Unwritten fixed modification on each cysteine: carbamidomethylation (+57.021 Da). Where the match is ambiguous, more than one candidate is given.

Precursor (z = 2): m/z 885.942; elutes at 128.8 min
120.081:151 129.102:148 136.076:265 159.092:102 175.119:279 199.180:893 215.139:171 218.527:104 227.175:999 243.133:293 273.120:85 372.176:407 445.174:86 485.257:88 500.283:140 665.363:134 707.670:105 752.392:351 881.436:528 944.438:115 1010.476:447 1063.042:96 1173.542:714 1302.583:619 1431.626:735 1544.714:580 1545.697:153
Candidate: IILEEYEESTFLER
Assignment confidence: 99%
PTMs: none
Elemental formula: C80H123N17O28
Share of listed intensity explained: 87%
Cleavages seen: 9 of 13
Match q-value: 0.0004
Measured neutral mass: 1769.869 Da
Order not fixed by the main ion series: T10-E13
Interpreted peaks:
120.08 F immonium
136.08 Y immonium
175.12 y1
199.18 a2
215.14 int. LE-CO
227.18 b2
243.13 int. LE
372.18 int. LEE
485.26 int. ILEE
665.36 y5
752.39 y6
881.44 y7
1010.48 y8
1173.54 y9
1302.58 y10
1431.63 y11
1544.71 y12

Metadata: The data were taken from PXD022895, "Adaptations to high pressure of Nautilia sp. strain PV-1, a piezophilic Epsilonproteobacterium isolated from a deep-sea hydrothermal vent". The sample was obtained from Nautilia sp. PV-1. Experimental condition: strain: PV-1; material: cells; genome: NZ_CP026530. Proteins were cut into peptides with trypsin. The measurements were made on Q Exactive HF.